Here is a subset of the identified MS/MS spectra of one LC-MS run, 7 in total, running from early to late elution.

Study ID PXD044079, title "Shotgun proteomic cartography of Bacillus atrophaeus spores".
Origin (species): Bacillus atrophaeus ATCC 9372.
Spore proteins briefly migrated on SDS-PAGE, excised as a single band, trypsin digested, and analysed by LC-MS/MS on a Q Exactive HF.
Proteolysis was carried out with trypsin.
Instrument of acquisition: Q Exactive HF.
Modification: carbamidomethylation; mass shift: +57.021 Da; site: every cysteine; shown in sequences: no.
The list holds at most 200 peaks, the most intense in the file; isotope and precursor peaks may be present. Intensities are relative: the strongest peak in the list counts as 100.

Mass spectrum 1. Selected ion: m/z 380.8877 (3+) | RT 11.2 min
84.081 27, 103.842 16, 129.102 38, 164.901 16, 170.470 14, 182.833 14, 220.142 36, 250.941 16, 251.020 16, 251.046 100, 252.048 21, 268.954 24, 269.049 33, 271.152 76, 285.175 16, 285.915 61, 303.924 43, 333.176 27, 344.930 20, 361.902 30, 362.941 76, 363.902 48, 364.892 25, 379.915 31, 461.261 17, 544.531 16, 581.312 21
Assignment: RNPVNVKGEK
Estimated confidence: 0.90
Modifications: none | Residues the ladder does not order: R1-N2, P3-N5, V6-K7, G8-K10
Identified fragments:
imm K-NH3: 84.081
y1-H2O: 129.102
b2: 271.152
y3: 333.176
b5: 581.312

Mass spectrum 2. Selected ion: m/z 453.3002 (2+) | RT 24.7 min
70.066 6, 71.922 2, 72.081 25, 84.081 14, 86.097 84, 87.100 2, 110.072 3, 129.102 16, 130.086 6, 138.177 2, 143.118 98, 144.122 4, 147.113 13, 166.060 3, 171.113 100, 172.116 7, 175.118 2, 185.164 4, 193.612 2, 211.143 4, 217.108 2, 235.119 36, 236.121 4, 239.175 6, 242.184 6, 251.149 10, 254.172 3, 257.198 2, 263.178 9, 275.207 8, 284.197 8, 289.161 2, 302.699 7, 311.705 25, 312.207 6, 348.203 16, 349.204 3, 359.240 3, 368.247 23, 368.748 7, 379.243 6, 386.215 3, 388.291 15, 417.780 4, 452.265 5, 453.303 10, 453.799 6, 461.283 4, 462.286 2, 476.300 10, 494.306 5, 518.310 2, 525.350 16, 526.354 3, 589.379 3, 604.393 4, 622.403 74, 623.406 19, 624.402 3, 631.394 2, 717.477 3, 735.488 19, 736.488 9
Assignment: AVLPHLKK
Estimated confidence: 0.99
Modifications: none | Residues the ladder does not order: none
Identified fragments:
imm P: 70.066
imm V: 72.081
imm K-NH3: 84.081
imm L/I: 86.097
imm L/I M+1: 87.100
imm H: 110.072
y1-H2O: 129.102
y1-NH3: 130.086
a2: 143.118
a2 M+1: 144.122
y1: 147.113
b2: 171.113
b2 M+1: 172.116
int. LP: 211.143
int. PH: 235.119
int. PH M+1: 236.121
int. LK: 242.184
int. HL: 251.149
y2-H2O: 257.198
y4^2+: 263.178
y2: 275.207
b3: 284.197
y5^2+: 311.705
y5^2+ M+1: 312.207
int. LPH: 348.203
int. LPH M+1: 349.204
y6^2+: 368.247
y6^2+ M+1: 368.748
int. HLK: 379.243
y3: 388.291
y7^2+: 417.780
precursor^2+: 453.303
int. LPHL: 461.283
int. LPHL M+1: 462.286
int. PHLK: 476.300
b5: 518.310
y4: 525.350
y4 M+1: 526.354
y5: 622.403
y5 M+1: 623.406
b6: 631.394
y6: 735.488
y6 M+1: 736.488

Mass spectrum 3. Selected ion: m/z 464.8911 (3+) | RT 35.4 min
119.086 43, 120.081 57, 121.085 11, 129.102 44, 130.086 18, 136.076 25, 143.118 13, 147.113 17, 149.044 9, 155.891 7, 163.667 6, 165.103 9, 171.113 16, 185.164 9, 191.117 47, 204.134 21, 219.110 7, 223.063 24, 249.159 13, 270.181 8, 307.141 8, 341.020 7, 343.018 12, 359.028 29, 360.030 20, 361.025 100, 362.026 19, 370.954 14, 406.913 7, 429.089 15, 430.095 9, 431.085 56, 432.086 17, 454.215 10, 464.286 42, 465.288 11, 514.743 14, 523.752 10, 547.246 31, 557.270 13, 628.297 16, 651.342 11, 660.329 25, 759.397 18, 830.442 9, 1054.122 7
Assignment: AFQGTM(ox)LAHTDGK
Estimated confidence: 0.99
Modifications: oxidation on M6 | Residues the ladder does not order: A1-F2, G4-L7, H9-D11
Identified fragments:
imm F: 120.081
imm F M+1: 121.085
y1-H2O: 129.102
y1-NH3: 130.086
y1: 147.113
a2: 191.117
y2: 204.134
b2: 219.110
y10-H2O^2+: 514.743
y10^2+: 523.752
y5: 557.270
y6: 628.297

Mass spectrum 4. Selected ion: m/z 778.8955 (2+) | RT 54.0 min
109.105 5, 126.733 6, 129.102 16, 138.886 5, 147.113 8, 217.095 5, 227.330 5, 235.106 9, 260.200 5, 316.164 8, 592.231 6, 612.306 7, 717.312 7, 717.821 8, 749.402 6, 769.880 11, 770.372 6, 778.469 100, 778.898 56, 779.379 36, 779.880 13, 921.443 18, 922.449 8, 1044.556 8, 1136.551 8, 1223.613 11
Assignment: FSVSSKGDSVSDTLK
Estimated confidence: 0.90
Modifications: none | Residues the ladder does not order: F1-S2, S4-K6, G7-D8, S9-T13
Identified fragments:
y1-H2O: 129.102
y1: 147.113
b2-H2O: 217.095
b2: 235.106
y2: 260.200
b3-H2O: 316.164
y12^2+: 612.306
y7: 749.402
precursor-H2O^2+: 769.880
precursor-NH3^2+: 770.372
y9: 921.443
y9 M+1: 922.449
y12: 1223.613

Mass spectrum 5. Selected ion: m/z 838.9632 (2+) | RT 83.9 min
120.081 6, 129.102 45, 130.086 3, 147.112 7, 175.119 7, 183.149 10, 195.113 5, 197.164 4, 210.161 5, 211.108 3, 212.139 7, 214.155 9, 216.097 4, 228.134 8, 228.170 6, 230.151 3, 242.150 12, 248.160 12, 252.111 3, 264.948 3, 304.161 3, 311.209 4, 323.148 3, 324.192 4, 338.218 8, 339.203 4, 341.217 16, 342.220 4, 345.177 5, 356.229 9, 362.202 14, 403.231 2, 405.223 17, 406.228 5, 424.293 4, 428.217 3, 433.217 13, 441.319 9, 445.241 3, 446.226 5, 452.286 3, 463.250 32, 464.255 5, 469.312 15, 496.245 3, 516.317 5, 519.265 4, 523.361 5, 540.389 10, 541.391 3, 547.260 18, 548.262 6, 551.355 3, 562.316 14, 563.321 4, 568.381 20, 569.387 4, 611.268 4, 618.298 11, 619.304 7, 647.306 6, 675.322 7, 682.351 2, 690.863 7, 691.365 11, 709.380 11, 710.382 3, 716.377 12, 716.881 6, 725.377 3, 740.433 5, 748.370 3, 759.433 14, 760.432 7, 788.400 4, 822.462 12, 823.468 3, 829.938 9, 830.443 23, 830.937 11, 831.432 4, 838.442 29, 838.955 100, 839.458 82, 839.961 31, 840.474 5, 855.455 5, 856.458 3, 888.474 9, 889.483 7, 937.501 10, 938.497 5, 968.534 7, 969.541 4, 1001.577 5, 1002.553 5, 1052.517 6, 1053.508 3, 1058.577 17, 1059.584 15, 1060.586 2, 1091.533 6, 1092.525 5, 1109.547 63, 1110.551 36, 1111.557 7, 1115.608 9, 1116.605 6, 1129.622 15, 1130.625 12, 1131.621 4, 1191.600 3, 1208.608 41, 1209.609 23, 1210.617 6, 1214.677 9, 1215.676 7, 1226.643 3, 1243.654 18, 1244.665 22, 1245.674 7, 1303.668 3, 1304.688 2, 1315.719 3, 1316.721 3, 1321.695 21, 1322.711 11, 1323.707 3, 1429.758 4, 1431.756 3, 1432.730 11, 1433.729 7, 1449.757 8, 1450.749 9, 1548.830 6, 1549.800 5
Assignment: KVQLVGDDLFVTNTK
Estimated confidence: 0.99
Modifications: none | Residues the ladder does not order: none
Identified fragments:
imm F: 120.081
y1-H2O: 129.102
y1-NH3: 130.086
y1: 147.112
b2-H2O: 210.161
int. QL-CO: 214.155
int. TN: 216.097
int. VQ: 228.134
b2: 228.170
y2-H2O: 230.151
int. QL: 242.150
y2: 248.160
b3-H2O: 338.218
b3-NH3: 339.203
int. VQL: 341.217
int. VQL M+1: 342.220
y3-NH3: 345.177
b3: 356.229
y3: 362.202
y7-NH3^2+: 403.231
a4: 441.319
y4-H2O: 445.241
y4-NH3: 446.226
b4-NH3: 452.286
y4: 463.250
y4 M+1: 464.255
b4: 469.312
a5: 540.389
a5 M+1: 541.391
b5-NH3: 551.355
y5: 562.316
y5 M+1: 563.321
b5: 568.381
b5 M+1: 569.387
y6-H2O: 691.365
y6: 709.380
y6 M+1: 710.382
y13-H2O^2+: 716.377
y13-H2O^2+ M+1: 716.881
y13^2+: 725.377
b7: 740.433
y7: 822.462
y7 M+1: 823.468
precursor-NH3^2+: 830.443
precursor-NH3^2+ M+1: 830.937
precursor-NH3^2+ M+2: 831.432
b8: 855.455
b8 M+1: 856.458
y8: 937.501
y8 M+1: 938.497
b9: 968.534
b9 M+1: 969.541
y9: 1052.517
y10-H2O: 1091.533
y10: 1109.547
y10 M+1: 1110.551
y10 M+2: 1111.557
b10: 1115.608
b10 M+1: 1116.605
y11-NH3: 1191.600
y11: 1208.608
y11 M+1: 1209.609
y11 M+2: 1210.617
b11: 1214.677
b11 M+1: 1215.676
y12-H2O: 1303.668
y12-NH3: 1304.688
b12: 1315.719
b12 M+1: 1316.721
y12: 1321.695
b13: 1429.758
y13-H2O: 1431.756
y13-NH3: 1432.730
y13-NH3 M+1: 1433.729
y13: 1449.757
y13 M+1: 1450.749
y14: 1548.830

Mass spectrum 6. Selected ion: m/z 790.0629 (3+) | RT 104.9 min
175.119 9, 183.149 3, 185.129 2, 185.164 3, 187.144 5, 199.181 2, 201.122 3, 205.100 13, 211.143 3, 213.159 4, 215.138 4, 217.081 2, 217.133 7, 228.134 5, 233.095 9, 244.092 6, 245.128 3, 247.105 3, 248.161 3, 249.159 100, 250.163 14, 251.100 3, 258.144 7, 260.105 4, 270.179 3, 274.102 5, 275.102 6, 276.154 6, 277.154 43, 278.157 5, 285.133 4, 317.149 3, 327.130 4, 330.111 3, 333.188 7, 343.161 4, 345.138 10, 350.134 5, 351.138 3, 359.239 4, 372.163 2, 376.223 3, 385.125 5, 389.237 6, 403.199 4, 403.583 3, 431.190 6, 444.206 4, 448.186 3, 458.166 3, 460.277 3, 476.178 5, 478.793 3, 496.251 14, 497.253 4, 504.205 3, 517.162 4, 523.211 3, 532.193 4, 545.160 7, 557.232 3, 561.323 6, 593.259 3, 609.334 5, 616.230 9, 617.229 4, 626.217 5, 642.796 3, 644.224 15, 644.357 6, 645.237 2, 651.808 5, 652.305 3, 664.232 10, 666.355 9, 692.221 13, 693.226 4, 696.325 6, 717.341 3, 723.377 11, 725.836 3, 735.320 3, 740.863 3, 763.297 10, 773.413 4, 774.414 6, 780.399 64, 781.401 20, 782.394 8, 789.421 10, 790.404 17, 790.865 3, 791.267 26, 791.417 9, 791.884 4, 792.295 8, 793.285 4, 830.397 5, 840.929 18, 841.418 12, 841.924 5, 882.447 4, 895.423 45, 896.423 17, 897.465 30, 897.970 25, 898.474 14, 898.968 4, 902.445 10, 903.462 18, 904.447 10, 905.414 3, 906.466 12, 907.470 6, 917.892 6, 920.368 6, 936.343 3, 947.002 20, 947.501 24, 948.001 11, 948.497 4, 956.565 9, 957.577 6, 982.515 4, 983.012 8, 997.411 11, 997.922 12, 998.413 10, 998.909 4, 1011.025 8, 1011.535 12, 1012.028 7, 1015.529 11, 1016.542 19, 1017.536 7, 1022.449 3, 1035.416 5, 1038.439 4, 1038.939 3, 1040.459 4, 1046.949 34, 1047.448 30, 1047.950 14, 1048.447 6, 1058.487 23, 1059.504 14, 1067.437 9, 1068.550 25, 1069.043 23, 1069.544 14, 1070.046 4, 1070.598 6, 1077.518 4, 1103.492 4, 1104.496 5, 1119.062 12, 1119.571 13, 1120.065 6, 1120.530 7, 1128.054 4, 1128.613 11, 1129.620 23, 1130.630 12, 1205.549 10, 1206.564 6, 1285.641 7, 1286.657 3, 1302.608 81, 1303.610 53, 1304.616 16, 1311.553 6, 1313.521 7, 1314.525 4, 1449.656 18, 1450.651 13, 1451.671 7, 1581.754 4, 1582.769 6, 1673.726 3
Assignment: MTDGAVLVTTSTDRDMITALEK
Estimated confidence: 0.99
Modifications: none | Residues the ladder does not order: T10-I17, E21-K22
Identified fragments:
a2: 205.100
int. GAV: 228.134
b2: 233.095
int. DGA: 244.092
y2-H2O: 258.144
int. TDG: 274.102
y2: 276.154
b3-H2O: 330.111
int. DGAV: 343.161
int. TDGA: 345.138
y3: 389.237
a5: 448.186
b5-H2O: 458.166
y4: 460.277
b5: 476.178
b6-H2O: 557.232
y5: 561.323
y13^2+: 740.863
y14-H2O^2+: 782.394
y15^2+: 840.929
b17-H2O^2+: 895.423
y16^2+: 897.465
y16^2+ M+1: 897.970
y16^2+ M+2: 898.474
y16^2+ M+3: 898.968
y8-H2O: 902.445
y8-NH3: 903.462
y17^2+: 947.002
y17^2+ M+1: 947.501
y17^2+ M+2: 948.001
y17^2+ M+3: 948.497
y18^2+: 982.515
y18^2+ M+1: 983.012
y19^2+: 1011.025
y19^2+ M+1: 1011.535
y19^2+ M+2: 1012.028
y20^2+: 1068.550
y20^2+ M+1: 1069.043
y20^2+ M+2: 1069.544
y20^2+ M+3: 1070.046
y21^2+: 1119.062
y21^2+ M+1: 1119.571
y21^2+ M+2: 1120.065
y14: 1581.754
y14 M+1: 1582.769
Likely also present: YIVCCSHFPFYDGGGLYSAR, 3+, precursor 790.35. Ions: y1 175.119, b2 277.154, y3 333.188, b3 376.223, y4 496.251, y5 609.334, y6 666.355, y7 723.377, y8 780.399, b7 920.368, y10 1058.487, b8 1067.437, y11 1205.549, y12 1302.608, b10 1311.553

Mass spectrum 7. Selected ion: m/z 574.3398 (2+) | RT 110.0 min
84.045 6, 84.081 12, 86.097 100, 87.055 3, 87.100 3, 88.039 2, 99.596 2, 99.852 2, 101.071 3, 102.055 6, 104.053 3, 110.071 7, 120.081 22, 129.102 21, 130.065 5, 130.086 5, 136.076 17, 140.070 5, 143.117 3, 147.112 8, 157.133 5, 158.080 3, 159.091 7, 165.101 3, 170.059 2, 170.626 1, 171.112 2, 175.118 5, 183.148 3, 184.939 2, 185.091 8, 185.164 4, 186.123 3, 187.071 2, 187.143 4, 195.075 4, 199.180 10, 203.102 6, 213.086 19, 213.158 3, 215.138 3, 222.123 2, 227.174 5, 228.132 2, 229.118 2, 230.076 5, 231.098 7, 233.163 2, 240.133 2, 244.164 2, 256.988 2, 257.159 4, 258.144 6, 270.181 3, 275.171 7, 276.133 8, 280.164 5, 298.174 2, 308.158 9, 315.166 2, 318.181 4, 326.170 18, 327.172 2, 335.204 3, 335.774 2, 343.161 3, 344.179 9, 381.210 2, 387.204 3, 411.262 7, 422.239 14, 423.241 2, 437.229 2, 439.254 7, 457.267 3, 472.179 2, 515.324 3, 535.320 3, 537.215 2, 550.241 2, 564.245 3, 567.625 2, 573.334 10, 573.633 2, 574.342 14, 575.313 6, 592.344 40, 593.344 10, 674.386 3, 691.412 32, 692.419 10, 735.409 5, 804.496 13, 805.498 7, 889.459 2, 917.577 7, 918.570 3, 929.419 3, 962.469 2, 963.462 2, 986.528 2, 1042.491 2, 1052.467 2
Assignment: ETLLVGLFQK
Estimated confidence: 0.99
Modifications: none | Residues the ladder does not order: E1-T2
Identified fragments:
imm E-H2O: 84.045
imm K-NH3: 84.081
imm L/I: 86.097
imm L/I M+1: 87.100
imm Q: 101.071
a1: 102.055
imm F: 120.081
y1-H2O: 129.102
y1-NH3: 130.086
int. GL-CO: 143.117
y1: 147.112
int. GL: 171.112
int. LV-CO: 185.164
int. TL-CO: 187.143
int. LL-CO: 199.180
a2: 203.102
b2-H2O: 213.086
int. LV: 213.158
int. TL: 215.138
int. LL: 227.174
b2: 231.098
y2-H2O: 257.159
y2-NH3: 258.144
int. LVG: 270.181
y2: 275.171
int. FQ: 276.133
int. GLF: 318.181
b3-H2O: 326.170
b3-H2O M+1: 327.172
b3: 344.179
y3: 422.239
y3 M+1: 423.241
b4-H2O: 439.254
b4: 457.267
y4: 535.320
precursor^2+: 574.342
y5: 592.344
y5 M+1: 593.344
y6-NH3: 674.386
y6: 691.412
y6 M+1: 692.419
y7: 804.496
y7 M+1: 805.498
y8: 917.577